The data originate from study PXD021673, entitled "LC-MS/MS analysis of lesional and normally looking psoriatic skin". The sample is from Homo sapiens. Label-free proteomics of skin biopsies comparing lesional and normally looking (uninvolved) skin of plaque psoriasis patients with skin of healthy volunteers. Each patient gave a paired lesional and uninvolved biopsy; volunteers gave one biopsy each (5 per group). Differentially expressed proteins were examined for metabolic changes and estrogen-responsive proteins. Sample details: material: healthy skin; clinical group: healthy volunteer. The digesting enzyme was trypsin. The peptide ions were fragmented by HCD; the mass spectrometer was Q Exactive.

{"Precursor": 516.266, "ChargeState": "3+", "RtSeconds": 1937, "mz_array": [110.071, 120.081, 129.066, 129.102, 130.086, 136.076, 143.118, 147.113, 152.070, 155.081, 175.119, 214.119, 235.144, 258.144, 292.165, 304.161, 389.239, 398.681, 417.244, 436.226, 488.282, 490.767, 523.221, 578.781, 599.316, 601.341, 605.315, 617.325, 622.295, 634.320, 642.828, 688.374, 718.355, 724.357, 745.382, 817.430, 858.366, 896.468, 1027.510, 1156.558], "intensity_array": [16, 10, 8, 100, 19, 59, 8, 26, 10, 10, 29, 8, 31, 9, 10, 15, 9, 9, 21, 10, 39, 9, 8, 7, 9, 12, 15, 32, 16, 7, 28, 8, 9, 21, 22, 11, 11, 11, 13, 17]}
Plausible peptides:
1. VYKEMYKTDLEK, 0.99
Mods: none; Bonds covered: 8 of 11; Observed mass: 1545.776 Da
Assigned peaks:
| m/z | ion |
|---|---|
| 129.102 | y1-18 |
| 130.086 | y1-17 |
| 136.076 | imm(Y) |
| 147.113 | y1 |
| 235.144 | a2 |
| 258.144 | y2-18 |
| 389.239 | y3 |
| 578.781 | y9^2+ |
| 605.315 | y5 |
| 634.320 | y10-17^2+ |
| 642.828 | y10^2+ |
| 724.357 | y11^2+ |
| 896.468 | y7 |
| 1027.510 | y8 |
| 1156.558 | y9 |